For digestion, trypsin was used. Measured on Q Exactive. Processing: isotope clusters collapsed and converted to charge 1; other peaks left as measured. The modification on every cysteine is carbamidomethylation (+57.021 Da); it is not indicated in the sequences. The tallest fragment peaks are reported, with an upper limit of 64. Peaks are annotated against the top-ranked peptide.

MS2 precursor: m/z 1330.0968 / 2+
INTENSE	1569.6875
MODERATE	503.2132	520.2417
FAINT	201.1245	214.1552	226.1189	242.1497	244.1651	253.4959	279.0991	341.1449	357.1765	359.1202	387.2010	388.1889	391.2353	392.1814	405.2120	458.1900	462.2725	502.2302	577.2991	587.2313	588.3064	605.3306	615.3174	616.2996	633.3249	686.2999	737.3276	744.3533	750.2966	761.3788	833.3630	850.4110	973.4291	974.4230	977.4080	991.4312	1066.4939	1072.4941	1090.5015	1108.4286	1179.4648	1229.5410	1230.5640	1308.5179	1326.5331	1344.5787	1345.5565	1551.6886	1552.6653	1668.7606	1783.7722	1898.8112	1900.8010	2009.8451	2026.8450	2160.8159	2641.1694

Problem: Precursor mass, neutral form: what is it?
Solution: 2658.179 Da [(m/z − 1.00728) × 2].

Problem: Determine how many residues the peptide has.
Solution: It has 22 residues.

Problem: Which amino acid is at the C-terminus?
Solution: Lysine, symbol K.

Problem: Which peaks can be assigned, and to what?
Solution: 244.1651 = y2; 391.2353 = y3; 462.2725 = y4; 577.2991 = y5; 737.3276 = y6; 850.4110 = y7; 1066.4939 = y9; 1229.5410 = y10; 1344.5787 = y11; 1569.6875 = y13; 1668.7606 = y14; 1783.7722 = y15; 1898.8112 = y16; 2026.8450 = y17; 242.1497 = b2; 405.2120 = b3; 520.2417 = b4; 633.3249 = b5; 761.3788 = b6; 991.4312 = b8; 1090.5015 = b9; 1551.6886 = y13-H2O; 1552.6653 = y13-NH3; 2009.8451 = y17-NH3; 387.2010 = b3-H2O; 388.1889 = b3-NH3; 502.2302 = b4-H2O; 503.2132 = b4-NH3; 615.3174 = b5-H2O; 616.2996 = b5-NH3; 744.3533 = b6-NH3; 973.4291 = b8-H2O; 974.4230 = b8-NH3; 1072.4941 = b9-H2O; 214.1552 = a2; 605.3306 = a5; 226.1189 = PQ internal; 279.0991 = YD internal; 341.1449 = PQD internal; 357.1765 = DIQ internal; 359.1202 = QDD internal; 392.1814 = IYD internal; 458.1900 = QDDV internal

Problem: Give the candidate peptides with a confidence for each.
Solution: QIYDIQDDVPQDYSELCDAFPK
Assignment confidence: 0.99

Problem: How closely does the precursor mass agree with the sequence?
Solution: The theoretical value, m/z 1330.0971, yields a relative error of -0.2 ppm.

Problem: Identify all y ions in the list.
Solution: y2, y3, y4, y5, y6, y7, y9, y10, y11, y13, y14, y15, y16 and y17.

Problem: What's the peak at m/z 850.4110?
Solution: m/z 850.4110 = y7; the last 7 residues (LCDAFPK), charge 1+.

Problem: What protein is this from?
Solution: NACHT domain-containing protein (NEMVEDRAFT_v1g94204, A7RUS0), residues 373 to 394.